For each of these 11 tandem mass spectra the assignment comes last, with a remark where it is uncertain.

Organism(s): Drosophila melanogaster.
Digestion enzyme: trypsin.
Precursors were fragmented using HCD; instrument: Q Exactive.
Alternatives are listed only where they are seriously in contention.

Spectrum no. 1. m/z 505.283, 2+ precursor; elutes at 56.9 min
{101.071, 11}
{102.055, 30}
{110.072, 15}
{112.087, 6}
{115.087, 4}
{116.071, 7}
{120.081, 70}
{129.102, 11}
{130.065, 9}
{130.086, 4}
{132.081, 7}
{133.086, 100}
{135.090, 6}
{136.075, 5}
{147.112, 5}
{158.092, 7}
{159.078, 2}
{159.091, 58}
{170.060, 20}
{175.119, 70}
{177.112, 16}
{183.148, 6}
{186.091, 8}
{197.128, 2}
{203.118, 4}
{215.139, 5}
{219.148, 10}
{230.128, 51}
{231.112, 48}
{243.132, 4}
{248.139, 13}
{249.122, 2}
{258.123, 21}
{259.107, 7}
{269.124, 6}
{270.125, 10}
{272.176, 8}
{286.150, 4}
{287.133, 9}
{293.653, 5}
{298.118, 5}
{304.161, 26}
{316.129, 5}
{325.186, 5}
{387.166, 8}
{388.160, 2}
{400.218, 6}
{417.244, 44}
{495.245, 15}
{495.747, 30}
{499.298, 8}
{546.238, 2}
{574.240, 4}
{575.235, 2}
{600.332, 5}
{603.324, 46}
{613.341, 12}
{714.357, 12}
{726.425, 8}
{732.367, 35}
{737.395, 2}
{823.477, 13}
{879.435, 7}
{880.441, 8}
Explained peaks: 175.119: y1, 499.298: y4, 613.341: y5, 726.425: y6, 823.477: y7, 158.092: y1-NH3, 112.087: imm. R-NH3, 159.091: imm. W
Rank 1: WPINPLNR - 85%; alternatively another sequence or form - 15%
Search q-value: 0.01; Protein: Ribosomal RNA-processing protein 8 (CG7137, Q7K2B0); Protein positions: 195-202

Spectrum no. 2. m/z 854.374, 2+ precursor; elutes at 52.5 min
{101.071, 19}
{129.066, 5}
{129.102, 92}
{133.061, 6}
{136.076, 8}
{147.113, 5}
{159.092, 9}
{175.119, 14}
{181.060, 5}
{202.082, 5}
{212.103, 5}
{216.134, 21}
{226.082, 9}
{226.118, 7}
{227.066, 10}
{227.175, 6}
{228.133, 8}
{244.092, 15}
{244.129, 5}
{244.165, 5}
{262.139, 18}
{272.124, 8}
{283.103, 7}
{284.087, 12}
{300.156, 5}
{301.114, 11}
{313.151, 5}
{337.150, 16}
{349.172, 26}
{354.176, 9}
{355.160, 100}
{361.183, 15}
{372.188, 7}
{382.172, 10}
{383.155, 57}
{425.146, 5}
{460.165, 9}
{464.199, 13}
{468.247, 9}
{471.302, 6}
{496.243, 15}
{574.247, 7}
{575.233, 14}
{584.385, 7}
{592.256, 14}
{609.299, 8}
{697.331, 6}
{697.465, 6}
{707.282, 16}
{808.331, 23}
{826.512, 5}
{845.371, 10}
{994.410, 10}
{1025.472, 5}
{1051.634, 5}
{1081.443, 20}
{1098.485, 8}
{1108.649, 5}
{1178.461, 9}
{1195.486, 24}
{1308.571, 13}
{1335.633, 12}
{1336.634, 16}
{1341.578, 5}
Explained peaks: none
Rank 1: no peptide assigned

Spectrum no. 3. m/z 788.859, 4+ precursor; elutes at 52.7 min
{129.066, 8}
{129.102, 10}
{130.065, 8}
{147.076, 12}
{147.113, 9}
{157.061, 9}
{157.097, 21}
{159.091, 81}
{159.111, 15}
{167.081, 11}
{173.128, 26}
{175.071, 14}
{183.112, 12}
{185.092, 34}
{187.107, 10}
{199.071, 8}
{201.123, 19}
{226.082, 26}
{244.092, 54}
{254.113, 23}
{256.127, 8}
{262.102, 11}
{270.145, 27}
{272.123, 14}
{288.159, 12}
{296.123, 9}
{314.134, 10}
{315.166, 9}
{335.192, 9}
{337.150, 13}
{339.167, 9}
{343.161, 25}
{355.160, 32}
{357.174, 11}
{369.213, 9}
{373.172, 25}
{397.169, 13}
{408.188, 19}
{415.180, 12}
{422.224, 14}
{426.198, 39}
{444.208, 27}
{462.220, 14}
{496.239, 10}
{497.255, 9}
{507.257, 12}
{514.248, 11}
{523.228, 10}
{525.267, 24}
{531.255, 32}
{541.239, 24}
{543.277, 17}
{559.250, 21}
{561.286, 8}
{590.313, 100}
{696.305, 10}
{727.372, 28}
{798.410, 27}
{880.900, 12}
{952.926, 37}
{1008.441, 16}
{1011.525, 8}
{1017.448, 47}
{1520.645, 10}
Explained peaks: none
Rank 1: unknown

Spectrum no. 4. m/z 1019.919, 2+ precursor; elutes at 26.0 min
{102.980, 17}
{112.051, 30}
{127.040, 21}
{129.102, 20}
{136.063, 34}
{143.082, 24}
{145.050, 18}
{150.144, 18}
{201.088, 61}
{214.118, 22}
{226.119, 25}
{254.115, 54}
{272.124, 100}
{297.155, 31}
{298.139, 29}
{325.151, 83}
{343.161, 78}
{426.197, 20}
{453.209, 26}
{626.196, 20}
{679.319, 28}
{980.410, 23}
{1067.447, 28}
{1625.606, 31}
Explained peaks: 679.319: y7, 980.410: y10, 1067.447: y11, 201.088: b2, 272.124: b3, 343.161: b4, 254.115: b3-H2O, 325.151: b4-H2O, 453.209: b6-H2O, 143.082: int AA, 214.118: int AAA
Rank 1: EAAAAGADDAESADDSGKGETT - 90%
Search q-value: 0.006

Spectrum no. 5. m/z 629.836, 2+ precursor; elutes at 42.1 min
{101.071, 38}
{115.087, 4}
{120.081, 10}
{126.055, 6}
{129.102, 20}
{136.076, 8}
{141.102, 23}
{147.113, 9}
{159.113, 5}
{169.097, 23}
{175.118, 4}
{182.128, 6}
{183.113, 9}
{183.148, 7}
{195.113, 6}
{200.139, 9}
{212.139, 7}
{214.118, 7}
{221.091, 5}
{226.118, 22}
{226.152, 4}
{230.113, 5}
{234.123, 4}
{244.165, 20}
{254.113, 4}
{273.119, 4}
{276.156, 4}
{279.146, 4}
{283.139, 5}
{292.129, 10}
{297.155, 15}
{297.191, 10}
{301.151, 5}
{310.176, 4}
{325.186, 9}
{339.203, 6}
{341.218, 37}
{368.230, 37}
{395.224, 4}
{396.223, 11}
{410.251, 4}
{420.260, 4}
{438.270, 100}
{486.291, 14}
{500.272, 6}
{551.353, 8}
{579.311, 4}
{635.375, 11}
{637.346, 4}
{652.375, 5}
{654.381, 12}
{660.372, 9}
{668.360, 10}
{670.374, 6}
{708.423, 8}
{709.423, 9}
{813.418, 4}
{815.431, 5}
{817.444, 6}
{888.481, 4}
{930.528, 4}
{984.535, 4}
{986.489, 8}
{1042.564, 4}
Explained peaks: none
Rank 1: no reliable match

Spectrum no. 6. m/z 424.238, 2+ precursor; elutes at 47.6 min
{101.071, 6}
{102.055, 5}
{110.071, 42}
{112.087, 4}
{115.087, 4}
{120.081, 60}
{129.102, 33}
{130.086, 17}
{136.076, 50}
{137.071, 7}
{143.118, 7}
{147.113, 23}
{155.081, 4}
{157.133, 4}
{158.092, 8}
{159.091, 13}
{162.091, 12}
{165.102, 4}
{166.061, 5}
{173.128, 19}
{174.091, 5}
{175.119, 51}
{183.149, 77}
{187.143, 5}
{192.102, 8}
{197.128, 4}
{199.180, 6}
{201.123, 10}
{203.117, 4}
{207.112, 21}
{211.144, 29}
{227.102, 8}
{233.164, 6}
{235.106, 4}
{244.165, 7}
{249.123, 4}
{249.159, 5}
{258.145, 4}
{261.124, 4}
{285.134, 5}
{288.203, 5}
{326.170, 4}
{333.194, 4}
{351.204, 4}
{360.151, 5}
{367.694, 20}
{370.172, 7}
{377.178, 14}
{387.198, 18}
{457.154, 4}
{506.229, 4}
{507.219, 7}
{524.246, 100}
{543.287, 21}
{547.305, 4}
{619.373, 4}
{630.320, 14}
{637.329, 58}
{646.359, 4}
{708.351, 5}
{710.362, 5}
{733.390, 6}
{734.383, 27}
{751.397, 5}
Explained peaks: 175.119: y1, 377.178: y3, 524.246: y4, 637.329: y5, 734.383: y6, 367.694: y6(2+), 211.144: b2, 158.092: y1-NH3, 360.151: y3-NH3, 507.219: y4-NH3, 183.149: a2, 207.112: int FS-CO, 235.106: int FS, 112.087: imm. R-NH3, 120.081: imm. F
Rank 1: LPIFSDR - 90%
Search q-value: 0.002; Protein: Nuclear pore complex protein Nup205 (Nup205, Q8IQV9); Protein positions: 316-322

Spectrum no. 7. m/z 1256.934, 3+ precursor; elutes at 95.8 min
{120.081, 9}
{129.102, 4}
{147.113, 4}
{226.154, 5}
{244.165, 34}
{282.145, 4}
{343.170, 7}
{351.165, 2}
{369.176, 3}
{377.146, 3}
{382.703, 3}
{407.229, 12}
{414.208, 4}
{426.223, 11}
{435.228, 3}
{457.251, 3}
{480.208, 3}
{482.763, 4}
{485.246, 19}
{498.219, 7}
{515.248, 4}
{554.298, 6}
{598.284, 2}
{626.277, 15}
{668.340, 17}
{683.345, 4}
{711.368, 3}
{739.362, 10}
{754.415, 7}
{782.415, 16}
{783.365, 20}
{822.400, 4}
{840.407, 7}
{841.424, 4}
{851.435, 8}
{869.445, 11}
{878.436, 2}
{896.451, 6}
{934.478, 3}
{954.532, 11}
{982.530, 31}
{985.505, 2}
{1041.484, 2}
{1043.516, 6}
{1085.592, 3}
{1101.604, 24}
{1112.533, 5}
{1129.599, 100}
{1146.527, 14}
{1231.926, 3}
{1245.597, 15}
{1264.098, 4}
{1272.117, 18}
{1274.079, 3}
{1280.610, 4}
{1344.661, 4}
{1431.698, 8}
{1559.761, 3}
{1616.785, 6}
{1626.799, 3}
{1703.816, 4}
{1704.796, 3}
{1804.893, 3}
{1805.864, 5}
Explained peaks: none
Rank 1: not identified

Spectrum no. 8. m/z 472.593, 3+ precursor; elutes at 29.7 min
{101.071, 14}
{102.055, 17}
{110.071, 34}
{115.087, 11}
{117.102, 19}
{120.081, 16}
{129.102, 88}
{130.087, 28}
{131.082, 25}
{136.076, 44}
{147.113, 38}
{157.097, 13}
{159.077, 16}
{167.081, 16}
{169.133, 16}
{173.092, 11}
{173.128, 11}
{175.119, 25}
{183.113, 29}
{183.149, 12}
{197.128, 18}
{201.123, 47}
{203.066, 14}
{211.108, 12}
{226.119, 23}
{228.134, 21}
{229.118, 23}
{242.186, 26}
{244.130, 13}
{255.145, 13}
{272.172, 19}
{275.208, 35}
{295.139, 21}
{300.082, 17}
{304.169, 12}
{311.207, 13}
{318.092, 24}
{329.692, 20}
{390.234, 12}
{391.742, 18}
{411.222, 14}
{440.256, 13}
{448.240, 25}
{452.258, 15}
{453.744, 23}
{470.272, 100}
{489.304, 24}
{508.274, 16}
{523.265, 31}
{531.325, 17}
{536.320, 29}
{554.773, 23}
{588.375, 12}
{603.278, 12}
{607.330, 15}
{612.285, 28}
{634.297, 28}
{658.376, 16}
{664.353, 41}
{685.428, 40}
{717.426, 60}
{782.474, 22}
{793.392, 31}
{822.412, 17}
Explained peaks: none
Rank 1: no confident match

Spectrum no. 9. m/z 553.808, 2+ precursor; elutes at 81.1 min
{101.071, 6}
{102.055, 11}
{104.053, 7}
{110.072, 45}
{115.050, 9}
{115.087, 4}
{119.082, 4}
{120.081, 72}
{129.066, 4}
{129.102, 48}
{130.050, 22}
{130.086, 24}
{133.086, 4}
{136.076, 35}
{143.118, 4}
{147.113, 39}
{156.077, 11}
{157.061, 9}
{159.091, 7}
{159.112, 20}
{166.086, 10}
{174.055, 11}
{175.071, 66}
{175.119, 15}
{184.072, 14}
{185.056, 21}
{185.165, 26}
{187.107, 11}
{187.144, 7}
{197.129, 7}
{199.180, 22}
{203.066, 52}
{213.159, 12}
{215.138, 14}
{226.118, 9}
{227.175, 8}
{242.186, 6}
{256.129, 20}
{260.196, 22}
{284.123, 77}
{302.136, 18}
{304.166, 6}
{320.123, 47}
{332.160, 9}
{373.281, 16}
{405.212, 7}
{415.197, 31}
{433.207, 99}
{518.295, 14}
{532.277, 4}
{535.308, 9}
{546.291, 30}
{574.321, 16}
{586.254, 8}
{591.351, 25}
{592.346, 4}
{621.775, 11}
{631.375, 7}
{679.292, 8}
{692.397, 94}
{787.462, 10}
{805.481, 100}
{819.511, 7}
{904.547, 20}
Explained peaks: 147.113: y1, 405.212: b3, 518.295: b4, 631.375: b5, 129.102: y1-H2O, 130.086: y1-NH3, 102.055: a1, 120.081: imm. F
Rank 1: EKFILDDVK - 30%; alternatively another sequence or form - 70%

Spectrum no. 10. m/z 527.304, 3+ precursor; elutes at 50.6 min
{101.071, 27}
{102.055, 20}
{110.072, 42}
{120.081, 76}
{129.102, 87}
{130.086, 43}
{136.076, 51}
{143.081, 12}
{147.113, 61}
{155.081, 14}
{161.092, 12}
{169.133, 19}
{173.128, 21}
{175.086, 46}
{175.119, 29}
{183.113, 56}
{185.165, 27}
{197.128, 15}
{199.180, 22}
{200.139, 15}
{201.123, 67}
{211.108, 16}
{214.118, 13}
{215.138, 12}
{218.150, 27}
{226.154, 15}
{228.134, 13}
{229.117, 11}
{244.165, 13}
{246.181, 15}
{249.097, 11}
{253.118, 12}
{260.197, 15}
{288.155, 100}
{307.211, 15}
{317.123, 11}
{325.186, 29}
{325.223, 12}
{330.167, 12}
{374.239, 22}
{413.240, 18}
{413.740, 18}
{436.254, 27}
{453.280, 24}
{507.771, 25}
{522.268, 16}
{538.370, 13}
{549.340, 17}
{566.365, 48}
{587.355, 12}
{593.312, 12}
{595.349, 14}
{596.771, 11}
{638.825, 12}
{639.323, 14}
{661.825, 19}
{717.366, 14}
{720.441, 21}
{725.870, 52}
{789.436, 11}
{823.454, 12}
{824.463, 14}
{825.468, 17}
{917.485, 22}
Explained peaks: none
Rank 1: unknown

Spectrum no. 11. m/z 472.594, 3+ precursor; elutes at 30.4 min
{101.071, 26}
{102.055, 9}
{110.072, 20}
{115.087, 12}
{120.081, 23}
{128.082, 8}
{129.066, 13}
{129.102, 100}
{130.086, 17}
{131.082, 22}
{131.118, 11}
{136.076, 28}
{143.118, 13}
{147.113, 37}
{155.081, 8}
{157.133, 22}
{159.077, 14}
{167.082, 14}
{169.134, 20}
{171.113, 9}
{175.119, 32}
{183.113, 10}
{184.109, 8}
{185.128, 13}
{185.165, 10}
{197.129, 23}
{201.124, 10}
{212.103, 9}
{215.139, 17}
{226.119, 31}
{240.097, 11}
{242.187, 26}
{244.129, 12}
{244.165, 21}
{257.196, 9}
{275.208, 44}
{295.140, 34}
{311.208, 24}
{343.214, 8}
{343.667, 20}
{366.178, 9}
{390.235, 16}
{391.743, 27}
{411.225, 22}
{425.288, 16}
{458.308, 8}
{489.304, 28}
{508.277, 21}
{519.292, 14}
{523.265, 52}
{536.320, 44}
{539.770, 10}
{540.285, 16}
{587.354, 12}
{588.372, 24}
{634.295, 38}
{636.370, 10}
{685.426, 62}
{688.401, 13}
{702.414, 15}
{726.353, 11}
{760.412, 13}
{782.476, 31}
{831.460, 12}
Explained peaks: none
Rank 1: no reliable match